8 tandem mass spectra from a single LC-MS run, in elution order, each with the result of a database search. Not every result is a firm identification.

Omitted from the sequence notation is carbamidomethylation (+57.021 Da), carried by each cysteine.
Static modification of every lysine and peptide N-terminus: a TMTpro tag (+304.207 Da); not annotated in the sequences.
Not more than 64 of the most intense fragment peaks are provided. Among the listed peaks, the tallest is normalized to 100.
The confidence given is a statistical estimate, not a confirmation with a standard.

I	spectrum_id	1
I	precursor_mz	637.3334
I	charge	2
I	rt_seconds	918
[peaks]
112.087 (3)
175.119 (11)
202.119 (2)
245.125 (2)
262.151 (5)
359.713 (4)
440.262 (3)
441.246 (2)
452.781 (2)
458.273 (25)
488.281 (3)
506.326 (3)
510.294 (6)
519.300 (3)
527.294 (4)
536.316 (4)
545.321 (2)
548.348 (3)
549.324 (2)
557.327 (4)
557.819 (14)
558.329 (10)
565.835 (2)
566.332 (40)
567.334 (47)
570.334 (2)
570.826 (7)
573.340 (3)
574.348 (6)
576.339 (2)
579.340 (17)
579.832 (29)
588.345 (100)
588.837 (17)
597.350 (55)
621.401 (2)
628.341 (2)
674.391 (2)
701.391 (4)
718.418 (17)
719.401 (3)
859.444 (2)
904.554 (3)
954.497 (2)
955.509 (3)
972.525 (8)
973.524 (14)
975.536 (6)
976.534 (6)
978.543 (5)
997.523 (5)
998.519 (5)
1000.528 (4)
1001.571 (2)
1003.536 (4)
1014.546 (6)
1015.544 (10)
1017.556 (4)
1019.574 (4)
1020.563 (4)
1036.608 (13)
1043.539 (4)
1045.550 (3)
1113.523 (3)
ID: SRTS(+79.97)PVSR [confident, 98%]
Peak annotations:
* 588.345 = p-H3PO4^2
* 458.273 = y4
* 718.418 = b4-H3PO4
* 175.119 = y1
* 262.151 = y2
* 359.713 = b4-H3PO4^2
* 527.294 = y5-H3PO4
* 112.087 = Imm-R-NH3
* 548.348 = b2
* 440.262 = y4-H2O
* 621.401 = a3
* 1001.571 = b7-H3PO4
* 441.246 = y4-NH3
* 628.341 = y6-H3PO4
* 245.125 = y2-NH3

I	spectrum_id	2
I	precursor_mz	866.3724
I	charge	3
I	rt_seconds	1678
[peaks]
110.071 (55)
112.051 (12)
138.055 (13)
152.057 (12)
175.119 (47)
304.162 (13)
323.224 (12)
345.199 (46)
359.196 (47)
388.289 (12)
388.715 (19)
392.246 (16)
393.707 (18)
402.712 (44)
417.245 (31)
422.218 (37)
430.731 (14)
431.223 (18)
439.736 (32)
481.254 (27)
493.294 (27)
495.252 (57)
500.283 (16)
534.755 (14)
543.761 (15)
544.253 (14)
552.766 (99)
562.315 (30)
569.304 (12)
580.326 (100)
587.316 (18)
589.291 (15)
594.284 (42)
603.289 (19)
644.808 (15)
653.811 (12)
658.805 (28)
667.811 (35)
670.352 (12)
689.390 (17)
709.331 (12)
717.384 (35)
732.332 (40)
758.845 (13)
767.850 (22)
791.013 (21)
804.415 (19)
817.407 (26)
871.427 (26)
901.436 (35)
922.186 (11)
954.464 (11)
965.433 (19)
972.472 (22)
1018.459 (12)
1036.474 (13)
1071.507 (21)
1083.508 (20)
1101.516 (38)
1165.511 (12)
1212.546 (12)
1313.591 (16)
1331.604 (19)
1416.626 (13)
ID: STSHSGQDTEEAGSSM(+15.99)ST(+79.97)LER [fairly confident, 85%] or STSHSGQDTEEAGSSM(+15.99)S(+79.97)TLER [doubtful, 10%]
Peak annotations, assuming the first:
* 580.326 = b3
* 552.766 = b8^2
* 495.252 = b7^2
* 110.071 = Imm-H
* 175.119 = y1
* 359.196 = b4^2
* 402.712 = b5^2
* 594.284 = b9-H2O^2
* 732.332 = b11^2
* 422.218 = b6-H2O^2
* 717.384 = b4
* 667.811 = b10^2
* 417.245 = y3
* 562.315 = b3-H2O
* 658.805 = b10-H2O^2
* 493.294 = b2
* 972.472 = b7-NH3
* 767.850 = b12^2
* 603.289 = b9^2
* 965.433 = y9-H3PO4
* 804.415 = b5
* 431.223 = b6^2
* 393.707 = b5-H2O^2
* 587.316 = y5-H3PO4
* 689.390 = a4
* 392.246 = b1
* 500.283 = y4-H3PO4
* 543.761 = b8-H2O^2
* 544.253 = b8-NH3^2
* 1036.474 = y10-H3PO4
* 304.162 = y2
* 758.845 = b12-H2O^2
* 1165.511 = y11-H3PO4

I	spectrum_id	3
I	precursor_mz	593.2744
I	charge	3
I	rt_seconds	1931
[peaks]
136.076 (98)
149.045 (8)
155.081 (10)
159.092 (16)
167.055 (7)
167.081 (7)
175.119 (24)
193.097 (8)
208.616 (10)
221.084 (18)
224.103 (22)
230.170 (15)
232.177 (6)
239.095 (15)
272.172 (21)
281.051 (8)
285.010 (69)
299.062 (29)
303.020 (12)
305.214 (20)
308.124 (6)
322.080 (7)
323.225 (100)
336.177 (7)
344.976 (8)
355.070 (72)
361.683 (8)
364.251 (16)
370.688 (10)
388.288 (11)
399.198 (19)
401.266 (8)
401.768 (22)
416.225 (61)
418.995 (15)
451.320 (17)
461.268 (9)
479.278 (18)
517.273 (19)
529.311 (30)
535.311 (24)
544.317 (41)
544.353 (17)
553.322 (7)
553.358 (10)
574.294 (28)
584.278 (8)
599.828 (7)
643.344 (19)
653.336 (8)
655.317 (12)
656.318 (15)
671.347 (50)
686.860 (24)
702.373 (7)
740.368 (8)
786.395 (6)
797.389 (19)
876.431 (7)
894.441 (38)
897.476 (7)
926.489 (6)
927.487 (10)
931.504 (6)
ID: SGYSSPGS(+79.97)PGTPGSR [confident, 98%]
Peak annotations:
* 136.076 = Imm-Y
* 416.225 = y4
* 671.347 = y7
* 894.441 = y10-H3PO4
* 574.294 = y6
* 175.119 = y1
* 305.214 = intact tag
* 399.198 = y4-NH3
* 797.389 = y9-H3PO4
* 517.273 = y5
* 364.251 = a1
* 208.616 = y4^2
* 370.688 = y8-H3PO4^2
* 653.336 = y7-H2O
* 740.368 = y8-H3PO4
* 336.177 = y7^2
* 322.080 = int PGS(+79.97)
* 308.124 = int GYS
* 786.395 = b5

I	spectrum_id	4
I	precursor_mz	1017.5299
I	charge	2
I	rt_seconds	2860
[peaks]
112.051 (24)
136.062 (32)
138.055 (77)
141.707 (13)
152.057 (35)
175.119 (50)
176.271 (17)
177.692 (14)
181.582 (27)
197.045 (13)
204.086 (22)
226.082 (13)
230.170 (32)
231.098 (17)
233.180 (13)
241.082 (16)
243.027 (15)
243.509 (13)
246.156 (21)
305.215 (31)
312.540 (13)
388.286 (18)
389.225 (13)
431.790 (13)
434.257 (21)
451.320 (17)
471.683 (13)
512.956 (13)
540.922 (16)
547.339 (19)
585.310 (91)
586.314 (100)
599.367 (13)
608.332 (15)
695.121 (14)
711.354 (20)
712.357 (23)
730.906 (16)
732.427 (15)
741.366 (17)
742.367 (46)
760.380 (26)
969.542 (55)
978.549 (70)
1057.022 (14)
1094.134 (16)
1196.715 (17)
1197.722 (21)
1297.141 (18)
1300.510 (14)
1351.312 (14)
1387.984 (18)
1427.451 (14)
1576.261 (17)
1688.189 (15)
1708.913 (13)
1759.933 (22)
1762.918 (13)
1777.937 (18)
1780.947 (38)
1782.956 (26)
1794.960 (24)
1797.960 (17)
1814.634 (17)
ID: ELKTDSS(+79.97)PNQAR [leaning, 70%] or ELKTDS(+79.97)SPNQAR [doubtful, 15%]
Peak annotations, assuming the first:
* 585.310 = y5
* 175.119 = y1
* 305.215 = intact tag
* 246.156 = y2
* 434.257 = b1
* 547.339 = b2
* 741.366 = y7-H3PO4

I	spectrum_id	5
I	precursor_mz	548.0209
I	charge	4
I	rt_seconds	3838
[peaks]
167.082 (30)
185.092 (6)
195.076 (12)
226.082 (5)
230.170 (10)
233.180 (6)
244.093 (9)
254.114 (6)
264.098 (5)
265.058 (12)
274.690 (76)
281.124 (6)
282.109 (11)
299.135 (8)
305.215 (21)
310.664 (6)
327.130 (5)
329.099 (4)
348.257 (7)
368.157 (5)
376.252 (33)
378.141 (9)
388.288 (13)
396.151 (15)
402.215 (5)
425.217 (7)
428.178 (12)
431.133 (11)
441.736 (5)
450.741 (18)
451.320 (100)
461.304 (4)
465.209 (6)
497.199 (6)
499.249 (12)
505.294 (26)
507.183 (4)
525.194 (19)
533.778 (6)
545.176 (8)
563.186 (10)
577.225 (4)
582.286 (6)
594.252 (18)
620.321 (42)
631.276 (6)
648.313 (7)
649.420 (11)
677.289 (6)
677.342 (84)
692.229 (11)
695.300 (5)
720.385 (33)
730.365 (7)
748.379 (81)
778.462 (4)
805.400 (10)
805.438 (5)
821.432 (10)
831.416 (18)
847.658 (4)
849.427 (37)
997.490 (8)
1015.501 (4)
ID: AEDGATPS(+79.97)PSNETPK [leaning, 75%] or AEDGATPSPS(+79.97)NETPK [doubtful, 20%]
Peak annotations, assuming the first:
* 451.320 = y1
* 677.342 = b4
* 748.379 = b5
* 274.690 = y2^2
* 620.321 = b3
* 849.427 = b6
* 376.252 = b1
* 720.385 = a5
* 167.082 = int PS-H2O
* 505.294 = b2
* 305.215 = intact tag
* 831.416 = b6-H2O
* 428.178 = int PSNE
* 265.058 = int PS(+79.97)
* 649.420 = y3
* 692.229 = int PS(+79.97)PSNE
* 563.186 = int PS(+79.97)PSN
* 821.432 = a6
* 244.093 = int NE
* 299.135 = int PSN
* 730.365 = b5-H2O
* 348.257 = a1
* 185.092 = int PS
* 281.124 = int PSN-H2O
* 226.082 = int NE-H2O
* 778.462 = y4
* 1015.501 = b8-H3PO4

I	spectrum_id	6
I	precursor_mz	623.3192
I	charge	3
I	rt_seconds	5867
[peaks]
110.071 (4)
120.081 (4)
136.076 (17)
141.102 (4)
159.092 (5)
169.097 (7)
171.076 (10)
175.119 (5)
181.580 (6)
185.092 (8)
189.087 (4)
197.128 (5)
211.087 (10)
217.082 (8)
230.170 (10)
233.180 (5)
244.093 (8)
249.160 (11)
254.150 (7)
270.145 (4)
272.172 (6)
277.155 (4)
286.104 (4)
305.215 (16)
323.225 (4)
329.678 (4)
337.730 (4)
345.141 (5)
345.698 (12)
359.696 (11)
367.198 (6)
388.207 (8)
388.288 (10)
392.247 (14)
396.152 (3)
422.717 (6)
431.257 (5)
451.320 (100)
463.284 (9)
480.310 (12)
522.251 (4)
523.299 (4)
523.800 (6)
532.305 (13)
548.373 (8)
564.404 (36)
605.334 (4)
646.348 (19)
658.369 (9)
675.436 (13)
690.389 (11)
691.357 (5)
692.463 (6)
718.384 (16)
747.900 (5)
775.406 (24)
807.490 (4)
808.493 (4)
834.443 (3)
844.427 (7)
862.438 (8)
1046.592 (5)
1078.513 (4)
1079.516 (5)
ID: SAS(+79.97)WGSTDQLK [confident, 99%]
Peak annotations:
* 451.320 = y1
* 564.404 = y2
* 775.406 = b5-H3PO4
* 305.215 = intact tag
* 718.384 = b4-H3PO4
* 392.247 = b1
* 532.305 = b3-H3PO4
* 675.436 = y3-NH3
* 171.076 = int ST-H2O
* 463.284 = b2
* 862.438 = b6-H3PO4
* 217.082 = int TD
* 244.093 = int DQ
* 692.463 = y3
* 345.141 = int TDQ
* 159.092 = Imm-W
* 808.493 = y4+i
* 807.490 = y4
* 189.087 = int ST
* 1078.513 = b8-H3PO4

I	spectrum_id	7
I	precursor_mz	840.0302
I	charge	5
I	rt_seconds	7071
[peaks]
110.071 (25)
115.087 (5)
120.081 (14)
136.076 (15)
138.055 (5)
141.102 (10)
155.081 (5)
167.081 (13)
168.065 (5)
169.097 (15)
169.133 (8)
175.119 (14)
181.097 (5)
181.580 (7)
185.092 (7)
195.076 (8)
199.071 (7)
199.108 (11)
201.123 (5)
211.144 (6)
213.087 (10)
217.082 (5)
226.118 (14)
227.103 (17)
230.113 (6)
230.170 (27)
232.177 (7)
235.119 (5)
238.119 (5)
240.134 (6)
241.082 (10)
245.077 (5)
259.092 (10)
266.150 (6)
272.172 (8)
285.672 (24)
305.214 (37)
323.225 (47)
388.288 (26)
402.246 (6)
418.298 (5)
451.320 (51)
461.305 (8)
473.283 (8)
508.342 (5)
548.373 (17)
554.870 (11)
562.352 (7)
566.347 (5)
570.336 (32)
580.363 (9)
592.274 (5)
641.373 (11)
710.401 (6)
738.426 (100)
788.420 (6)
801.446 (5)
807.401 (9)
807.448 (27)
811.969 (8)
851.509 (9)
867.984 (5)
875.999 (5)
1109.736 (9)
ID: S(+79.97)S(+79.97)PQLDPLRKSPTM(+15.99)EQAVQTASAHLPAPAAVGR [doubtful, 20%] or SS(+79.97)PQLDPLRKS(+79.97)PTM(+15.99)EQAVQTASAHLPAPAAVGR [doubtful, 15%] or SS(+79.97)PQLDPLRKSPTM(+15.99)EQAVQTAS(+79.97)AHLPAPAAVGR [doubtful, 10%] or anything else [tentative, 55%]
Peak annotations, assuming the first:
* 738.426 = y8
* 305.214 = intact tag
* 570.336 = y6
* 110.071 = Imm-H
* 285.672 = y6^2
* 175.119 = y1
* 641.373 = y7
* 851.509 = y9
* 473.283 = y5
* 230.113 = int ASA
* 266.150 = int PAP
* 402.246 = y4
* 240.134 = int APA

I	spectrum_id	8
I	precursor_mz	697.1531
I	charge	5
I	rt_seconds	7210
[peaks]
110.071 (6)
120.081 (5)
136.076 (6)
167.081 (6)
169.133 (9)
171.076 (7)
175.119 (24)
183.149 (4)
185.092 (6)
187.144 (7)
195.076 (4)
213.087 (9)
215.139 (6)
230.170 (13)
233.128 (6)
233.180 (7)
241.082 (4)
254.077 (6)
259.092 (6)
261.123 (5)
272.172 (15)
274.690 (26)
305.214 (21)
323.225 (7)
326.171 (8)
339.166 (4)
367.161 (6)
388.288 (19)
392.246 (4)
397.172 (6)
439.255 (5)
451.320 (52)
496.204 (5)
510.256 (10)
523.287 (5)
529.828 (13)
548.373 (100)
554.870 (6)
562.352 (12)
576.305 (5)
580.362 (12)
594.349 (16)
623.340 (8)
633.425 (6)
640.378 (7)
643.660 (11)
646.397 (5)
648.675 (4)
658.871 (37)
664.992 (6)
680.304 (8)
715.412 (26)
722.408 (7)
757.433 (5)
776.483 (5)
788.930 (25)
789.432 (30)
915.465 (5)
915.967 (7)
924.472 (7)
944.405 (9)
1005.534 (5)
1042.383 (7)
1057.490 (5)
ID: SFSKEELM(+15.99)SS(+79.97)DLEETAGSTSIPK [doubtful, 35%] or SFSKEELM(+15.99)S(+79.97)SDLEETAGSTSIPK [doubtful, 30%] or SFSKEELM(+15.99)SSDLEETAGS(+79.97)TSIPK [doubtful, 5%] or SFSKEELM(+15.99)SSDLEETAGSTS(+79.97)IPK [doubtful, 5%] or anything else [doubtful, 25%]
Peak annotations, assuming the first:
* 548.373 = y2
* 451.320 = y1
* 658.871 = b6^2
* 789.432 = b8^2+i
* 715.412 = b7^2
* 274.690 = y2^2
* 788.930 = b8^2
* 305.214 = intact tag
* 594.349 = b5^2
* 529.828 = b4^2
* 562.352 = int KE
* 924.472 = b11-H3PO4^2
* 259.092 = int EE
* 120.081 = Imm-F
* 241.082 = int EE-H2O
* 392.246 = b1

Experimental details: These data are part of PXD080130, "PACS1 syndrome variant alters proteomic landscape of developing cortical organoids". The biological source of the sample is Homo sapiens. Sample conditions: material: cortical organoids. Peptides were generated by digestion with trypsin. Spectra were recorded on Orbitrap Fusion Lumos using HCD fragmentation.